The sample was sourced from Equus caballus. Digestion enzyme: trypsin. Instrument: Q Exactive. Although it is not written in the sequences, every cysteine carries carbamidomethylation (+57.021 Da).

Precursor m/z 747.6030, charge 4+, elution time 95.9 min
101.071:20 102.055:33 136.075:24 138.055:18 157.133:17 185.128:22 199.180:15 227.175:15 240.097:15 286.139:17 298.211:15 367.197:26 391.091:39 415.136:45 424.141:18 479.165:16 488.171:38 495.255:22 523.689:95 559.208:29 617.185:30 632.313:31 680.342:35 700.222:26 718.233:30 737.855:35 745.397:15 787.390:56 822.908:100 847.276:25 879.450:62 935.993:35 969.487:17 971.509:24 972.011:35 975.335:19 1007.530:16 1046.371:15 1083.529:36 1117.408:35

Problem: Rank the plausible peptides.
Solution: CDDPETEQAALLAVDYINSHIHQGYK
Confidence in the match: very high
Could also be: none found

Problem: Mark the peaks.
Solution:
m/z 101.07: Imm-Q
m/z 102.06: Imm-E
m/z 136.08: Imm-Y
m/z 157.13: internal AL-CO
m/z 185.13: internal AL
m/z 199.18: internal LL-CO
m/z 227.18: internal LL
m/z 286.14: internal AVD
m/z 298.21: internal ALL
m/z 367.20: y3
m/z 391.09: b3
m/z 495.26: y4
m/z 617.19: b5
m/z 632.31: y5
m/z 680.34: y11(2+)
m/z 700.22: b6-H2O
m/z 718.23: b6
m/z 737.86: y12(2+)
m/z 745.40: y6
m/z 787.39: y13(2+)
m/z 822.91: y14(2+)
m/z 847.28: b7
m/z 879.45: y15(2+)
m/z 935.99: y16(2+)
m/z 969.49: y8
m/z 971.51: y17(2+)
m/z 972.01: y17(2+) isotope
m/z 975.34: b8
m/z 1046.37: b9
m/z 1083.53: y9
m/z 1117.41: b10

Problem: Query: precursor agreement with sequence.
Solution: Taking 747.6015 as the calculated m/z, the error equals +2.1 ppm.

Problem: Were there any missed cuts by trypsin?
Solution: There are none.

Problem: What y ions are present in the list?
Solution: y3, y4, y5, y6, y8, y9, y11, y12, y13, y14, y15, y16 and y17.